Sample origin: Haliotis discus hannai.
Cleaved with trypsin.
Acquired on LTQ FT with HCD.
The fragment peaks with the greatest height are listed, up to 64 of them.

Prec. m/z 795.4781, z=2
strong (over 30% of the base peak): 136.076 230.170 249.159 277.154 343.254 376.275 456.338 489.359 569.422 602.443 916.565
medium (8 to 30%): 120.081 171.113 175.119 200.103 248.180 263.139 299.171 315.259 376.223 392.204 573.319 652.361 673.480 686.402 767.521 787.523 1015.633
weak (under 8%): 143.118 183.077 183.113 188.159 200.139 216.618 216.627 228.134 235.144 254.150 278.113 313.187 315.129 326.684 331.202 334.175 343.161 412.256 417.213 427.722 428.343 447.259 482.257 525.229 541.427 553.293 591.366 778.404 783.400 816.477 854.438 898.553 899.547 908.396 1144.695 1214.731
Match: LYVAQVENALLK(tmt)
Posterior probability: 0.99
Backbone bonds with an ion: 10 of 11
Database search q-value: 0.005
Precursor neutral mass: 1588.942 Da
Fragment annotation: y1 +K(tmt) = 376.275 | y2 +L = 489.359 | y3 +L = 602.443 | y4 +A = 673.480 | y5 +N = 787.523 | y6 +E = 916.565 | y7 +V = 1015.633 | y9 +AQ = 1214.731 | b2 +LY = 277.154 | b3 +V = 376.223 | b4 +A = 447.259 | y6-18 = 898.553 | y6-17 = 899.547 | a2 = 249.159 | int(VA-28) = 143.118 | int(VA) = 171.113 | int(AQ) = 200.103 | int(QV-28) = 200.139 | int(QV) = 228.134 | int(YV-28) = 235.144 | int(YV) = 263.139 | int(VAQ) = 299.171 | int(ENA) = 315.129 | int(YVA) = 334.175 | int(VEN) = 343.161 | int(NALL) = 412.256 | imm(Y) = 136.076 | intact tag = 230.170